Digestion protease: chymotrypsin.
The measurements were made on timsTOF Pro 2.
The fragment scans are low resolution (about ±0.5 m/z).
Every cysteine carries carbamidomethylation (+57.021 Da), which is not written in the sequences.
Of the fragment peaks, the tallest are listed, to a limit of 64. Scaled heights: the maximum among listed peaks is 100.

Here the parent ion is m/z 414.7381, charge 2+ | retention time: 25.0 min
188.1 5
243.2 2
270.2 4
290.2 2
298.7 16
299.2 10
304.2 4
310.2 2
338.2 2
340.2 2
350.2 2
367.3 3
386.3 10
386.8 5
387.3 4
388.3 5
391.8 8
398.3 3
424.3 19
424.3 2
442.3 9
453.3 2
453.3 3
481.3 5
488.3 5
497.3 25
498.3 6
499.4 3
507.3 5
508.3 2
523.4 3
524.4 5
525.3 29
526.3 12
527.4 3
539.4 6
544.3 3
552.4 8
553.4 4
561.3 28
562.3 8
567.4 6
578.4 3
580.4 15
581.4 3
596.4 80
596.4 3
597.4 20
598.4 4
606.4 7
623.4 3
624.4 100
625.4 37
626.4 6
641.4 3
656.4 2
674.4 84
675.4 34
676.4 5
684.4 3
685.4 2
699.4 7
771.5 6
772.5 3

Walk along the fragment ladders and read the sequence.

The precursor appears at m/z 414.7381 with charge 2+; its neutral mass is 827.462 Da.

Reading the y ions from the C-terminus, with water plus a proton (19.018) as the start:
y2 304.2: +285.2 = possibly E + R, or V + W
y4 561.3: +257.1 = possibly A + W, or C(+57.02) + P, or E + K/Q, or R + T
y5 674.4: +113.1 = L/I
y6 771.5: +97.1 = P
The whole peptide (MH+) lies 57.0 above the last y ion, matching G

Beginning at a proton (1.007), read the b ions from the N-terminus:
b? 424.3: +423.3 = a gap of unknown composition
b? 525.3: +101.0 = T
b? 624.4: +99.1 = V
Remainder from the last b ion to MH+ minus water: 186.1 = W

Across the two ladders, b 424.3 to the complement of y 561.3: 156.1 = R

GPLRTVW is the matched peptide, and its calculated mass is 827.465 Da. Note that the steps do not separate L from I.

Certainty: 99%
What each peak is:
304.2,y2
386.3,y6^2
424.3,b4
497.3,a5
507.3,b5-H2O
525.3,b5
526.3,b5 iso1
544.3,y4-NH3
561.3,y4
562.3,y4 iso1
596.4,a6
606.4,b6-H2O
624.4,b6
625.4,b6 iso1
656.4,y5-H2O
674.4,y5
675.4,y5 iso1
771.5,y6
772.5,y6 iso1